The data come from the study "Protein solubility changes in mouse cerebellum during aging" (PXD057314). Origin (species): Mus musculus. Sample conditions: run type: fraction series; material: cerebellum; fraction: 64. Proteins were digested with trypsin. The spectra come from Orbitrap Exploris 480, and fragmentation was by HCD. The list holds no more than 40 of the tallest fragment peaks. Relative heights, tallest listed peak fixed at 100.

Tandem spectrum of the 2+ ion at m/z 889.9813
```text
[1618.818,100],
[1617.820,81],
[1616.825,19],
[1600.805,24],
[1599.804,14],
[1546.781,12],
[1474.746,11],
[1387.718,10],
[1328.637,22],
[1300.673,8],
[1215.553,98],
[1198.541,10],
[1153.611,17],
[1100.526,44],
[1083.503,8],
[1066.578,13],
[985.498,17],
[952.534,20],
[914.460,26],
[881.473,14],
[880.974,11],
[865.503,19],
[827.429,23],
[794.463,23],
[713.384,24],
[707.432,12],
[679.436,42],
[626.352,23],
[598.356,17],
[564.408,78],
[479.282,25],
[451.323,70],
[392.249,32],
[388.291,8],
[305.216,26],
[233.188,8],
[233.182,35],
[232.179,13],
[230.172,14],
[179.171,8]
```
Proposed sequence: (+304.21)-SSFSNSADDIK(+304.21), 0.99
Chemical formula: C64[13C]14H125N15[15N]4O27; Theoretical neutral mass: 1777.9343 Da; Mass error: +7.7 ppm; Matched intensity: 66%; Bonds covered: 10 of 10; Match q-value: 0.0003; Source protein: Chromobox protein homolog 5 (Cbx5, Q61686); Taxon: Mus musculus; Neutral mass: 1777.948 Da
Identified fragments:
- b9, 1215.55
- y2, 564.41
- y1, 451.32
- b8, 1100.53
- y3, 679.44
- b1, 392.25
- cleaved tag, 305.22
- b6, 914.46
- b2, 479.28
- b4, 713.38
- b5, 827.43
- y4, 794.46
- b3, 626.35
- b10, 1328.64
- y6, 952.53
- y5, 865.50
- a3, 598.36
- y8, 1153.61
- b7, 985.50
- precursor-NH3^2+, 881.47
- y7, 1066.58
- precursor-H2O^2+, 880.97
- y10, 1387.72
- y9, 1300.67
- b8-NH3, 1083.50